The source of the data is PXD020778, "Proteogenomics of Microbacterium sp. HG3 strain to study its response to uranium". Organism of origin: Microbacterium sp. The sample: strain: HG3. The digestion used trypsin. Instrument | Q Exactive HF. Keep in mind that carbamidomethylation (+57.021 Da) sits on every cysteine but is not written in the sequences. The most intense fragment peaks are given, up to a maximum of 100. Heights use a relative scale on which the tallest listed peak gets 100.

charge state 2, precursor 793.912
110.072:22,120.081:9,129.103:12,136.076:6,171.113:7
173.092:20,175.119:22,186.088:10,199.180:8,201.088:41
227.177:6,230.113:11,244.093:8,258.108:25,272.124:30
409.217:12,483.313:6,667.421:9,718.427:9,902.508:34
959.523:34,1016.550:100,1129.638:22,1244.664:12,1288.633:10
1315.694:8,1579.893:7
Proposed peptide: AEAADLGGPSPLVSFR (confidence 0.99)
Molecular formula: C70H111N19O23
Calculated monoisotopic mass: 1585.8100 Da
Matched intensity: 77%
Bonds covered: 10 of 15
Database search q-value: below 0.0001
Residues whose order the peaks leave open: A1-E2, P9-S10, P11-V13, S14-F15
Ions assigned: 175.119 y1 | 409.217 y3 | 718.427 y6 | 902.508 y8 | 959.523 y9 | 1016.550 y10 | 1129.638 y11 | 1244.664 y12 | 1315.694 y13 | 201.088 b2 | 272.124 b3 | 173.092 a2 | 171.113 LG internal | 258.108 AAD internal | 120.081 F immonium